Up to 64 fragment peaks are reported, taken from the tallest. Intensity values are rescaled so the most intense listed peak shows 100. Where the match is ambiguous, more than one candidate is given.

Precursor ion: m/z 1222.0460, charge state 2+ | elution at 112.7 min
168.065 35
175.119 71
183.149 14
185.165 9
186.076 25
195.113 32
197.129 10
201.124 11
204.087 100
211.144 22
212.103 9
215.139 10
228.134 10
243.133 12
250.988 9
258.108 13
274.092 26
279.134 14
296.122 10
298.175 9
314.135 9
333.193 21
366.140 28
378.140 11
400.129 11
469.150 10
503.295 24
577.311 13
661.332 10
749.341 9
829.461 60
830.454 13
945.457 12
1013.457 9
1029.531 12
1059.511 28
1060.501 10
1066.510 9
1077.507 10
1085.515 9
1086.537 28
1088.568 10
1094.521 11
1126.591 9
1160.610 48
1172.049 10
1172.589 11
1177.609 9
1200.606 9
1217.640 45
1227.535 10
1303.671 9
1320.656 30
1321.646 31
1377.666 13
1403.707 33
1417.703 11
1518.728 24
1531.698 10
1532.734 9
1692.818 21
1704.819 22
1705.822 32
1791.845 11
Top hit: EQC[+57.0215]SFSWDWGPSFPTQGIWK
Match confidence: confident
Formula: C114H151N27O32S | Theoretical neutral mass: 2442.0739 Da | Error: +1.4 ppm | Bond coverage: 10 of 19 | Precursor neutral mass: 2442.077 Da | Order taken from the database: E1-Q2, C3-F5, P11-F13, P14-Q16, G17-I18, W19-K20
Assigned peaks: 829.46 y7, 1160.61 y10, 1217.64 y11, 1403.71 y12, 1705.82 y14 iso1, 1518.73 y13, 503.30 y4, 1704.82 y14, 333.19 y2, 258.11 b2, 400.13 b3-H2O, 1791.85 y15, 1200.61 y11-NH3

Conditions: The sample was obtained from Homo sapiens. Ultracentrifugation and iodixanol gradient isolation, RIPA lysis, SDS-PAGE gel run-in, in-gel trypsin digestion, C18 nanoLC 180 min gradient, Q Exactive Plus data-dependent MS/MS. The proteins underwent trypsin digestion. Which instrument and fragmentation? Q Exactive Plus and HCD.